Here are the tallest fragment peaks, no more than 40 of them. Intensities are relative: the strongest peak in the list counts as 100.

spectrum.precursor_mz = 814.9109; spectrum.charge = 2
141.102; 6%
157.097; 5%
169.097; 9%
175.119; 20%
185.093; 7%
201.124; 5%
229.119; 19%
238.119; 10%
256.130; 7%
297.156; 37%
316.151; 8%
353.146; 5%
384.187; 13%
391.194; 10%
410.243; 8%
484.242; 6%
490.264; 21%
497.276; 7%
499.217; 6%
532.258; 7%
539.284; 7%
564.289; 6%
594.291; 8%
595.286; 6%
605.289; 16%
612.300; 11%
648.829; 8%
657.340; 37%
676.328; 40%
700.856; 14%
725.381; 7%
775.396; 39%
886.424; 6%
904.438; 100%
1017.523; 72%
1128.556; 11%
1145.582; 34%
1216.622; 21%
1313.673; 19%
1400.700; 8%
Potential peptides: {"IDSPAQIEVADVTDR": "99%"}
Mods: none | Chemical formula: C68H113N19O27 | Mass error: +1.2 ppm | Cleavages seen: 12 of 14 | Protein: Tenascin isoform X1 (tnca, A0AB32TRK9) | Location: 771-785 | Taxon: Danio rerio | Neutral mass: 1627.807 Da | Stretches of unproven order: I1-D2, T13-D14
What each peak is:
141.102; 6% (int PA-CO)
157.097; 5% (int SP-CO)
169.097; 9% (int PA)
175.119; 20% (y1)
185.093; 7% (int SP)
201.124; 5% (a2)
229.119; 19% (b2)
238.119; 10% (int SPA-H2O)
256.130; 7% (int SPA)
297.156; 37% (int PAQ)
316.151; 8% (b3)
353.146; 5% (?)
384.187; 13% (int SPAQ)
391.194; 10% (y3)
410.243; 8% (int PAQI)
484.242; 6% (b5)
490.264; 21% (y4)
497.276; 7% (?)
499.217; 6% (?)
532.258; 7% (?)
539.284; 7% (int PAQIE)
564.289; 6% (y10-H2O++)
594.291; 8% (b6-H2O)
595.286; 6% (?)
605.289; 16% (y5)
612.300; 11% (b6)
648.829; 8% (y12-NH3++)
657.340; 37% (y12++)
676.328; 40% (y6)
700.856; 14% (y13++)
725.381; 7% (b7)
775.396; 39% (y7)
886.424; 6% (y8-H2O)
904.438; 100% (y8)
1017.523; 72% (y9)
1128.556; 11% (y10-NH3)
1145.582; 34% (y10)
1216.622; 21% (y11)
1313.673; 19% (y12)
1400.700; 8% (y13)

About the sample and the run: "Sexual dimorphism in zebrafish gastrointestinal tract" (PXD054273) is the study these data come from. Sample from Danio rerio. GI tract homogenized in 1% SDS with sonication; proteins run ~2 cm into 12% SDS-PAGE, in-gel reduction, alkylation and trypsin digestion; peptides extracted with formic acid/acetonitrile; label-free LC-MS/MS on Q Exactive HF. Conditions of this sample: material: gastrointestinal tract. The protease here was trypsin. Fragmentation by HCD; spectra measured on Q Exactive HF.